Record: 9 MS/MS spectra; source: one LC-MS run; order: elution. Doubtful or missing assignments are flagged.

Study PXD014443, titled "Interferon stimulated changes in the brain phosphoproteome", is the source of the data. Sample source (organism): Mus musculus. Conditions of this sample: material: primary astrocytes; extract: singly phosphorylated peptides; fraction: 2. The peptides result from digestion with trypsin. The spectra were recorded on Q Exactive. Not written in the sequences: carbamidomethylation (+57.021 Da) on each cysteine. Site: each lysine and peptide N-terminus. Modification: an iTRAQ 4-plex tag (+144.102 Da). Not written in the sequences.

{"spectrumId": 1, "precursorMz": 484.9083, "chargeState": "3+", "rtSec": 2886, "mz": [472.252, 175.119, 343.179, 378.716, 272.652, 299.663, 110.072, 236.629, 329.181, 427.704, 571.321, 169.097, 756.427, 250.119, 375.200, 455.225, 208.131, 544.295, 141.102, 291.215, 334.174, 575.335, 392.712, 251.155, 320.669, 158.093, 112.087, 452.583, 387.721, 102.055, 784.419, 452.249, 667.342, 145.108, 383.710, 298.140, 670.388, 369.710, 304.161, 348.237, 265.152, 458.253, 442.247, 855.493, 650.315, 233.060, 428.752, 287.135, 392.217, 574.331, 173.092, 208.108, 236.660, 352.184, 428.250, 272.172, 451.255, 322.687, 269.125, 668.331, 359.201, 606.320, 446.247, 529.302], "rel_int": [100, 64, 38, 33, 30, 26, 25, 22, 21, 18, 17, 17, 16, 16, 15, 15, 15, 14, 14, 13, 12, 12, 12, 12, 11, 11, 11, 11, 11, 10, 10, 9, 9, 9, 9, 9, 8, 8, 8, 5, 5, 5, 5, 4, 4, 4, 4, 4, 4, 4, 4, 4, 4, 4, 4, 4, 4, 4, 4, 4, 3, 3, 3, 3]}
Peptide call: NRNS(+79.97)SVVPAER
Estimated probability: 80%
Other contenders: NRNSS(+79.97)VVPAER [20%]
Same sequence; the site is what is uncertain.
Source protein: Receptor-type tyrosine-protein phosphatase gamma (Ptprg, Q05909); Neutral mass: 1451.703 Da
Assigned peaks (best match): 102.06: imm(E); 112.09: imm(R-NH3); 141.10: internal PA-CO; 145.11: cleaved tag; 158.09: y1-NH3; 169.10: internal PA; 175.12: y1; 208.13: b2++; 236.63: y4++; 265.15: b3++; 287.14: y2-NH3; 298.14: internal PAE; 299.66: b4-H3PO4++; 304.16: y2; 343.18: b5-H3PO4++; 375.20: y3; 392.71: b6-H3PO4++; 442.25: b7-H3PO4++; 452.25: parent-H3PO4+++; 452.58: parent-H3PO4+++ iso1; 455.23: y4-NH3; 472.25: y4; 529.30: b3; 571.32: y5; 670.39: y6; 784.42: b6-H3PO4

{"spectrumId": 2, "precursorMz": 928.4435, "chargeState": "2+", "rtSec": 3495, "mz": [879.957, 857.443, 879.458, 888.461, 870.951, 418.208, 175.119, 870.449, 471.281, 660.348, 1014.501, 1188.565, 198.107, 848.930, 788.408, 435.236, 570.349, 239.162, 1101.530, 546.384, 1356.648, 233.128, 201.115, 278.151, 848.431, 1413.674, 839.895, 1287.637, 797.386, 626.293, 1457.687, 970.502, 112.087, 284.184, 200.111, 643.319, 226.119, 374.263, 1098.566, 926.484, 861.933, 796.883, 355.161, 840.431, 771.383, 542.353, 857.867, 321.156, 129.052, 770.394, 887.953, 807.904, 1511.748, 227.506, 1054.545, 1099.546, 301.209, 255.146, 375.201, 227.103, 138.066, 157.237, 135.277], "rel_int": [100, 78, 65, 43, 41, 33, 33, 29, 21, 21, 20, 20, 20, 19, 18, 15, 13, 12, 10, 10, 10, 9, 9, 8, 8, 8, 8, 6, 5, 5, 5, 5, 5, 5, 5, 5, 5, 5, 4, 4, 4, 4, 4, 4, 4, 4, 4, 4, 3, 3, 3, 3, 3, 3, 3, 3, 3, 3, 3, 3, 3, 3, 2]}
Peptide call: RTS(+79.97)VSSPEQPQPYR
Estimated probability: 90%
Other contenders: RT(+79.97)SVSSPEQPQPYR [5%]
Same sequence; the site is what is uncertain.
Modifications: phosphorylation on S3; Formula: C73[13C]3H123N23[15N]O28P; Precursor mass error: -1.2 ppm; Neutral mass: 1854.872 Da
Assigned peaks (best match): 112.09: imm(R-NH3); 175.12: y1; 301.21: b1; 321.16: y2-NH3; 355.16: internal PEQ; 374.26: a2; 418.21: y3-NH3; 435.24: y3; 471.28: b3-H3PO4; 570.35: b4-H3PO4; 643.32: y5-NH3; 660.35: y5; 771.38: y6-NH3; 788.41: y6; 879.46: parent-H3PO4++; 879.96: parent-H3PO4++ iso1; 970.50: b8-H3PO4; 1014.50: y8; 1098.57: b9-H3PO4; 1101.53: y9; 1188.57: y10; 1287.64: y11; 1356.65: y12-H3PO4

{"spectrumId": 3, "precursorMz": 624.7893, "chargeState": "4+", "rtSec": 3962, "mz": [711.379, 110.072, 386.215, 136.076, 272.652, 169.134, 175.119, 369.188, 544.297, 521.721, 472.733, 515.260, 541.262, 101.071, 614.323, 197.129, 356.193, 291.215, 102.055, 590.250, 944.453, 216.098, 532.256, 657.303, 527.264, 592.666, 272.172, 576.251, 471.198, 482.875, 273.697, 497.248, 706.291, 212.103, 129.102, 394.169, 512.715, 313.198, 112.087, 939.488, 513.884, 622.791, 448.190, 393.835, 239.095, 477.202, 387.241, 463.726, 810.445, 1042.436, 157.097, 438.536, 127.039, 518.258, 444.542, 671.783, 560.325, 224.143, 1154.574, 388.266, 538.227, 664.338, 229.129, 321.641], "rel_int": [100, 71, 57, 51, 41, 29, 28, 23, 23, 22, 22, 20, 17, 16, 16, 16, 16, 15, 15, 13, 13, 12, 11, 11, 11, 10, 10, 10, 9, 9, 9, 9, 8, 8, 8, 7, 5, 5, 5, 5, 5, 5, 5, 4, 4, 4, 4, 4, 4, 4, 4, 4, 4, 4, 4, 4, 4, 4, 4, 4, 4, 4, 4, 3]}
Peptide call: SRSS(+79.97)PSTDHYSQEVPVEPNR
Estimated probability: 75%
Other contenders: S(+79.97)RSSPSTDHYSQEVPVEPNR [10%]; SRS(+79.97)SPSTDHYSQEVPVEPNR [10%]
Same sequence; the site is what is uncertain.
Source protein: Protein Shroom2 (Shroom2, A2ALU4); Neutral mass: 2495.128 Da
Assigned peaks (best match): 101.07: imm(Q); 102.06: imm(E); 110.07: imm(H); 112.09: imm(R-NH3); 136.08: imm(Y); 169.13: internal VP-CO; 175.12: y1; 197.13: internal VP; 212.10: internal PN; 216.10: internal SQ; 272.65: b4-H3PO4++; 321.64: b4++; 356.19: y6++; 369.19: y3-NH3; 386.22: y3; 393.84: b9+++; 448.19: b10+++; 472.73: b8-H3PO4++; 477.20: b11+++; 497.25: y4-H2O; 512.72: b8-H2O++; 515.26: y4; 521.72: b8++; 538.23: internal PSTDH; 541.26: b9-H3PO4++; 544.30: b4-H3PO4; 590.25: b9++; 614.32: y5; 622.79: b10-H3PO4++; 671.78: b10++; 706.29: b11-H2O++; 711.38: y6; 810.45: y7; 939.49: y8; 944.45: b8-H3PO4; 1042.44: b8; 1154.57: y10

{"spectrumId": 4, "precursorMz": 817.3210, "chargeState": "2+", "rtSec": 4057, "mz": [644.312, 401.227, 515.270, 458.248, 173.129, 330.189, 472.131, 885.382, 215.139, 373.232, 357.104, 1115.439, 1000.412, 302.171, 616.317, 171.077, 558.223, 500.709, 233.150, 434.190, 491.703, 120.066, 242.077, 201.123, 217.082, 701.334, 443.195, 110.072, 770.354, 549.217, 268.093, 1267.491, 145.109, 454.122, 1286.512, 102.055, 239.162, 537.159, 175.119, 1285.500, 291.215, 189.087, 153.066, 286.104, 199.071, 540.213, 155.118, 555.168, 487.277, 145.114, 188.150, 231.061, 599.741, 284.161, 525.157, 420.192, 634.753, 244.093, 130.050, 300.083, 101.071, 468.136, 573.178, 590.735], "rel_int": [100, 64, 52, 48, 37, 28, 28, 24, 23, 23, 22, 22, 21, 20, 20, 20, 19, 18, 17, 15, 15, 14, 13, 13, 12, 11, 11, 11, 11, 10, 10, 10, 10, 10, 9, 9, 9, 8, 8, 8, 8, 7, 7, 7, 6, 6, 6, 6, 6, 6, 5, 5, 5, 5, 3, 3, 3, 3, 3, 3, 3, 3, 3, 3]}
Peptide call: AGGAGGEGS(+79.97)DDDTSLT
Estimated probability: 99%
Other contenders: nothing close
Modifications: phosphorylation on S9; Formula: C57[13C]3H97N17[15N]O33P; Precursor mass error: +0.0 ppm; Source protein: START domain-containing protein 10 (Stard10, Q9JMD3); Neutral mass: 1632.627 Da
Assigned peaks: 102.06: y1-H2O; 120.07: y1; 145.11: cleaved tag; 171.08: internal TS-H2O; 173.13: internal SL-CO; 188.15: a1; 189.09: internal TS; 199.07: internal DT-H2O; 201.12: internal SL; 215.14: y2-H2O; 217.08: internal DT; 231.06: internal DD; 233.15: y2; 244.09: internal GGE; 302.17: y3-H2O; 330.19: b3; 373.23: a4; 401.23: b4; 458.25: b5; 487.28: a6; 515.27: b6; 616.32: a7; 644.31: b7; 701.33: b8; 770.35: b9-H3PO4; 885.38: b10-H3PO4; 1000.41: b11-H3PO4; 1115.44: b12-H3PO4

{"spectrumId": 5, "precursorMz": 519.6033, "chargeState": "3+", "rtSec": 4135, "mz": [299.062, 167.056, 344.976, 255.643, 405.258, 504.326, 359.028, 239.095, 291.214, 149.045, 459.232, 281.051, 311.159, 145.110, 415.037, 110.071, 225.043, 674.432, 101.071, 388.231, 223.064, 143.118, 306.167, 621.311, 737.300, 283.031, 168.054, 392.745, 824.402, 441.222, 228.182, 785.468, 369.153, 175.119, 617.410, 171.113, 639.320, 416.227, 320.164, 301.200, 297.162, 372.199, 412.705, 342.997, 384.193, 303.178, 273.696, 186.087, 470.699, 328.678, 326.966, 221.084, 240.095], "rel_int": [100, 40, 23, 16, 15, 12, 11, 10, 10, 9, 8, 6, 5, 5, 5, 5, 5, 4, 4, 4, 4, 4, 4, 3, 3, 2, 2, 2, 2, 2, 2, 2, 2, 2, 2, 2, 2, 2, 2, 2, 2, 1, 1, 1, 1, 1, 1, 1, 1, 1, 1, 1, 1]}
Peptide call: TGSS(+79.97)PTQGIVNK
Estimated probability: 70%
Other contenders: TGS(+79.97)SPTQGIVNK [25%]
Same sequence; the site is what is uncertain.
Source protein: C-Jun-amino-terminal kinase-interacting protein 3 (Mapk8ip3, Q9ESN9); Neutral mass: 1555.788 Da
Assigned peaks (best match): 101.07: imm(Q); 145.11: cleaved tag; 291.21: y1; 303.18: b2; 372.20: b3-H2O; 388.23: y2-NH3; 405.26: y2; 459.23: b4-H3PO4; 504.33: y3; 617.41: y4; 674.43: y5; 737.30: b6-H2O; 785.47: y6-NH3

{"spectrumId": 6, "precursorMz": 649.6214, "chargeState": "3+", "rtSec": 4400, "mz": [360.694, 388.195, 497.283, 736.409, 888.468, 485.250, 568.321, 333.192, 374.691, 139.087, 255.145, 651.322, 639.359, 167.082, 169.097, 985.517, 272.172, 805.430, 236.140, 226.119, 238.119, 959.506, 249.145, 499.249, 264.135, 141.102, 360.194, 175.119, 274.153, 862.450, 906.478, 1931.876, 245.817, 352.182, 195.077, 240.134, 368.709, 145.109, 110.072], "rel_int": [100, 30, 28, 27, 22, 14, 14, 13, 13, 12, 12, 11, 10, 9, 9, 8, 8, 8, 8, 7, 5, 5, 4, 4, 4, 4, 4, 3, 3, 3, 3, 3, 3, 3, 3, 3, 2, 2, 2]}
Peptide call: ENPPS(+79.97)PPTS(+79.97)PAAPQPR
Estimated probability: 95%
Other contenders: nothing close
Modifications: phosphorylation on S5 and phosphorylation on S9; Formula: C75[13C]3H125N22[15N]O31P2; Precursor mass error: -1.8 ppm; Source protein: Swi5-dependent recombination DNA repair protein 1 homolog (Sfr1, Q8BP27); Neutral mass: 1945.842 Da
Assigned peaks: 141.10: internal PA-CO; 145.11: cleaved tag; 169.10: internal PA; 175.12: y1; 226.12: internal PQ; 240.13: internal PAA; 249.15: y4++; 255.15: y2-NH3; 272.17: y2; 274.15: b1; 368.71: y7++; 388.20: b2; 485.25: b3; 497.28: y4; 568.32: y5; 639.36: y6; 651.32: b5-H3PO4; 736.41: y7; 805.43: y8-H3PO4; 906.48: y9-H3PO4

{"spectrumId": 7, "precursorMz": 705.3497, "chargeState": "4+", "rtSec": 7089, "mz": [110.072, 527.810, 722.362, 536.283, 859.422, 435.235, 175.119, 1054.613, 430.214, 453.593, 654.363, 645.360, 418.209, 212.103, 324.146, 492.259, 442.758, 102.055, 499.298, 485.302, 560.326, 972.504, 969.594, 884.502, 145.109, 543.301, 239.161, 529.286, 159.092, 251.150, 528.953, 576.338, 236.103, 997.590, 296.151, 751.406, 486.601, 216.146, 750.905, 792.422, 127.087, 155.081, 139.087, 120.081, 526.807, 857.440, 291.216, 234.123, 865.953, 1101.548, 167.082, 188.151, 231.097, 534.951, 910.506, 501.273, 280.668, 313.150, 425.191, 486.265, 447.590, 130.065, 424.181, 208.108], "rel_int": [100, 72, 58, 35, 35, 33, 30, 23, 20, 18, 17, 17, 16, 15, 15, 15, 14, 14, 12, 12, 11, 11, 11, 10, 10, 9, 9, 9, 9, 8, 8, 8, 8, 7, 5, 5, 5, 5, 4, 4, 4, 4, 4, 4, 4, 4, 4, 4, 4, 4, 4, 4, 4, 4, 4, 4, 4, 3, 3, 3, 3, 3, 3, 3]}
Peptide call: ATSRPINLGPSS(+79.97)PNTEIHWTPYR
Estimated probability: 80%
Other contenders: ATSRPINLGPS(+79.97)SPNTEIHWTPYR [15%]
Same sequence; the site is what is uncertain.
Source protein: Vinexin (Sorbs3, Q9R1Z8); Neutral mass: 2817.370 Da
Assigned peaks (best match): 102.06: imm(E); 110.07: imm(H); 127.09: internal GP-CO; 145.11: cleaved tag; 155.08: internal GP; 159.09: imm(W); 175.12: y1; 188.15: a1; 212.10: internal PN; 216.15: b1; 231.10: internal TE; 251.15: internal IH; 280.67: b4++; 296.15: internal HW-CO; 313.15: internal PNT; 324.15: internal HW; 418.21: y3-NH3; 425.19: internal HWT; 430.21: y6++; 435.24: y3; 442.76: b7++; 499.30: b8++; 527.81: b9++; 536.28: y4; 543.30: b4-NH3; 560.33: b4; 576.34: b10++; 654.36: b12-H3PO4++; 722.36: y5; 859.42: y6; 884.50: b7; 969.59: a8; 972.50: y7; 997.59: b8; 1054.61: b9; 1101.55: y8

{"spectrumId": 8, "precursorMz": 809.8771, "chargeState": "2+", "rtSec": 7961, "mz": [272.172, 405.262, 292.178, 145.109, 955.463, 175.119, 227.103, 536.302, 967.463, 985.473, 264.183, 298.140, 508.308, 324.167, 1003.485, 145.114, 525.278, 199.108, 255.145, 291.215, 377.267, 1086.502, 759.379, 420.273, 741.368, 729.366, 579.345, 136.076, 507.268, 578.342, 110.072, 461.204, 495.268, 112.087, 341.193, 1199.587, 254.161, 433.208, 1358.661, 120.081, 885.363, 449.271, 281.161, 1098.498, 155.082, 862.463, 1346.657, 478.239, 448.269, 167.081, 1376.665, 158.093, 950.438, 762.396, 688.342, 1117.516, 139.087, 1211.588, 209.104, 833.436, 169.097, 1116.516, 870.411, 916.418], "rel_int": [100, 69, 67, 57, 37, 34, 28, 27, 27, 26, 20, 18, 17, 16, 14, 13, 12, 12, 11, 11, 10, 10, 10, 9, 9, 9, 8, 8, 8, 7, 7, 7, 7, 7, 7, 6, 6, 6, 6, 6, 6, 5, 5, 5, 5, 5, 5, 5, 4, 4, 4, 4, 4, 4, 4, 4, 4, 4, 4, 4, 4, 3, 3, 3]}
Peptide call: FLMPEAYPSS(+79.97)PR
Estimated probability: 98%
Other contenders: nothing close
Modifications: phosphorylation on S10; Formula: C68[13C]3H108N16[15N]O22PS; Precursor mass error: +0.8 ppm; Source protein: Signal-induced proliferation-associated 1-like protein 1 (Sipa1l1, Q8C0T5); Neutral mass: 1617.740 Da
Assigned peaks: 112.09: imm(R-NH3); 120.08: imm(F); 136.08: imm(Y); 145.11: cleaved tag; 158.09: y1-NH3; 175.12: y1; 199.11: internal PE-CO; 227.10: internal PE; 254.16: y2-H2O; 255.15: y2-NH3; 264.18: a1; 272.17: y2; 292.18: b1; 298.14: internal PEA; 341.19: y3-H3PO4; 377.27: a2; 405.26: b2; 461.20: internal PEAY; 508.31: a3; 525.28: y5-H3PO4; 536.30: b3; 688.34: y6-H3PO4; 759.38: y7-H3PO4; 762.40: b5; 833.44: b6; 985.47: y9-H3PO4; 1116.52: y10-H3PO4; 1117.52: y10-H3PO4 iso1; 1346.66: b11-H3PO4

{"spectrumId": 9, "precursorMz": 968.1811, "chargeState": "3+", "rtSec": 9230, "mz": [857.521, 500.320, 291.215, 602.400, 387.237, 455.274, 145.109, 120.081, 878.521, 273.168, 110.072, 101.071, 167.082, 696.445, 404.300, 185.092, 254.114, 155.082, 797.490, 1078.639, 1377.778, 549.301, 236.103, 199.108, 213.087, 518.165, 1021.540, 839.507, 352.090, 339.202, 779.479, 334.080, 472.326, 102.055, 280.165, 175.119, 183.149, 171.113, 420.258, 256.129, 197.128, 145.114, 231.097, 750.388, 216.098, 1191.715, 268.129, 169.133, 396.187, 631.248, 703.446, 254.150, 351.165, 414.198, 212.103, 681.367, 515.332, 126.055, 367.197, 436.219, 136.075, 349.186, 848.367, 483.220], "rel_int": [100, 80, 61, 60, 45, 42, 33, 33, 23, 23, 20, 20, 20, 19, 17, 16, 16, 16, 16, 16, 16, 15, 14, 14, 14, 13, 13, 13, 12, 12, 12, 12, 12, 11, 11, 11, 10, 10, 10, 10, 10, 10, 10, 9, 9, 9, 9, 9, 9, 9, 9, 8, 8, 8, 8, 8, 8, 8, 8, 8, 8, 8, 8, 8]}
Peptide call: QLS(+79.97)PESLGTLQFGELSLGKEEK
Estimated probability: 90%
Other contenders: nothing close
Modifications: phosphorylation on S3; Formula: C117[13C]9H209N29[15N]3O43P; Precursor mass error: +3.9 ppm; Source protein: Microtubule-associated protein 1A (Map1a, Q9QYR6); Neutral mass: 2901.521 Da
Assigned peaks: 101.07: imm(Q); 102.06: imm(E); 120.08: imm(F); 145.11: cleaved tag; 273.17: b1; 291.22: y1; 420.26: y2; 455.27: b3-H3PO4; 549.30: y3; 681.37: b5-H3PO4; 848.37: b6-H2O; 878.52: y5; 1078.64: y7; 1191.72: y8; 1377.78: y10